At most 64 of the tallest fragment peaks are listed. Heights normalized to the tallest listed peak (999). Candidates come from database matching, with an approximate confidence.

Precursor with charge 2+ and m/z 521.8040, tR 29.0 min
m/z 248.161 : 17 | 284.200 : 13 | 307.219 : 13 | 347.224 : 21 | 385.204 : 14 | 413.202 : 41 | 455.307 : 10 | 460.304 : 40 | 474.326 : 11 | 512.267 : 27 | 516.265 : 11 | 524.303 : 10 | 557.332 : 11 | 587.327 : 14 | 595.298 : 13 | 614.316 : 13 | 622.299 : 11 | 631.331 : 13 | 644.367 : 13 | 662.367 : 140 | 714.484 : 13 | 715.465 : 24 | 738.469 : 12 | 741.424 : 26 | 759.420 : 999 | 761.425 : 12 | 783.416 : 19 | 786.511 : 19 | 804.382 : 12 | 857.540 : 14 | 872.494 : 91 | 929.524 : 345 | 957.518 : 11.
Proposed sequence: IGLPSDLVTK (99%)
Modifications: none
Calculated mass: 1041.6070 Da
Precursor error: -13.0 ppm
Matched intensity: 87%
Protein's organism: Periconia digitata
Cleavage: one end was not made by the enzyme
Residues whose order the peaks leave open: S5-D6, T9-K10
Labelled peaks: 248.161 -> y2+ | 284.200 -> b3+ | 347.224 -> y3+ | 413.202 -> int LPSD | 460.304 -> y4+ | 512.267 -> int PSDLV | 557.332 -> y5-H2O+ | 644.367 -> y6-H2O+ | 662.367 -> y6+ | 741.424 -> y7-H2O+ | 759.420 -> y7+ | 872.494 -> y8+ | 929.524 -> y9+

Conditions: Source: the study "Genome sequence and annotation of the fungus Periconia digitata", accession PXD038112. The sample was obtained from Periconia digitata. Experimental condition: strain: Y3 (CNCM I-4278); material: mycelium. The proteins underwent trypsin digestion. Tandem mass spectra were obtained on timsTOF Pro.